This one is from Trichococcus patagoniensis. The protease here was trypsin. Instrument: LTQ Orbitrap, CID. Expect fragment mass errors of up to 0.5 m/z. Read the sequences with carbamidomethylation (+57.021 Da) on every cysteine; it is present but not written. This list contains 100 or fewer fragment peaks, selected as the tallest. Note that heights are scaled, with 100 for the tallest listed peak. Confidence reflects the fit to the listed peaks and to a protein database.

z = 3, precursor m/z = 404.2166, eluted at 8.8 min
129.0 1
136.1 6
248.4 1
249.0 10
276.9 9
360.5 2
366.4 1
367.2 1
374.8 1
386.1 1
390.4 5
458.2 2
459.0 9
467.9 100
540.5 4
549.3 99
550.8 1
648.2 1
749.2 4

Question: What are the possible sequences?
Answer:
* IYGKTEEATAK: confident, 99%

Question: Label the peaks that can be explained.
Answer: y(6) 648.2, y(7) 749.2, y(9)^2+ 467.9, y(10)^2+ 549.3, b(2) 276.9, y(10)-H2O^3+ 360.5, a(2) 249.0, y(9)-H2O^2+ or y(9)-NH3^2+ 459.0, imm. Y 136.1

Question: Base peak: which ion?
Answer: Ion y(9)^2+ is the peak at m/z 467.9: the last 9 residues (GKTEEATAK), charge 2+.

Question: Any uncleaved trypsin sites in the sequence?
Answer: Number missed: 1, directly after K4.

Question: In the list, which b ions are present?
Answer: b2.